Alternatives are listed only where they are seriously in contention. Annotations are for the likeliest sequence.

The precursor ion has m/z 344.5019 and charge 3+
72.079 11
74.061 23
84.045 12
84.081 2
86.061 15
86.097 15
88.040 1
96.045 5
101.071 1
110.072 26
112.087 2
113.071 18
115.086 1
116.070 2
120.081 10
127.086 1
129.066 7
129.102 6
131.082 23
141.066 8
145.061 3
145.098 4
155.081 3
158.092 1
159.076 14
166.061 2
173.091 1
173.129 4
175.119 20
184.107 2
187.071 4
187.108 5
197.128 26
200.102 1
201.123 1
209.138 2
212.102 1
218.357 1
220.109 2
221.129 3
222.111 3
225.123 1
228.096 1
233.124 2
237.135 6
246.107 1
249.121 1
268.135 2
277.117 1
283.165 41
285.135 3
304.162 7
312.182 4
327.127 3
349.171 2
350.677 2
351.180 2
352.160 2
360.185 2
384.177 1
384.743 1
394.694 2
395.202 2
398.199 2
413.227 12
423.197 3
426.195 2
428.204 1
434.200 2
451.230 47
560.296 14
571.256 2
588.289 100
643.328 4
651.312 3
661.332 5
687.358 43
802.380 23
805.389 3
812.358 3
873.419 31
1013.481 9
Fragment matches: [(175.12, "y(1)+"), (304.16, "y(2)+"), (451.23, "y(3)+"), (588.29, "y(4)+"), (687.36, "y(5)+"), (802.38, "y(6)+"), (268.14, "y(6)+++"), (873.42, "y(7)+"), (159.08, "b(2)+"), (158.09, "y(1)-NH3+"), (434.20, "y(3)-NH3+"), (428.20, "y(7)-H2O++"), (141.07, "b(2)-H2O+"), (212.10, "b(3)-H2O+"), (327.13, "b(4)-H2O+"), (426.20, "b(5)-H2O+"), (131.08, "a(2)+"), (145.10, "internal TA-CO"), (155.08, "internal TA-H2O"), (173.09, "internal TA"), (187.07, "internal AD"), (209.14, "internal VH-CO"), (237.14, "internal VH"), (249.12, "internal FE-CO"), (277.12, "internal FE"), (285.14, "internal HF"), (352.16, "internal DVH"), (423.20, "internal ADVH"), (72.08, "immonium V"), (74.06, "immonium T"), (84.05, "immonium E-H2O"), (88.04, "immonium D"), (110.07, "immonium H"), (112.09, "immonium R-NH3"), (120.08, "immonium F")]
Likeliest peptide: GTADVHFER [firm, 99%]
Molecular formula: C44H66N14O15
Theoretical neutral mass: 1030.4832 Da
Share of listed intensity explained: 64%
Bond coverage: 7 of 8
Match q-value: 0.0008
Protein: THO complex subunit 4 (ALYREF, Q86V81)
Location: 147-155
Species: Homo sapiens
Measured neutral mass: 1030.484 Da
Stretches of unproven order: G1-T2

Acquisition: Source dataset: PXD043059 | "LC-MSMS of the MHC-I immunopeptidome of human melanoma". The sample under study is from Homo sapiens. Sample conditions: extract: MHC class I immunoprecipitated peptides. The workflow contained no protease digestion step. These spectra were measured on orbitrap.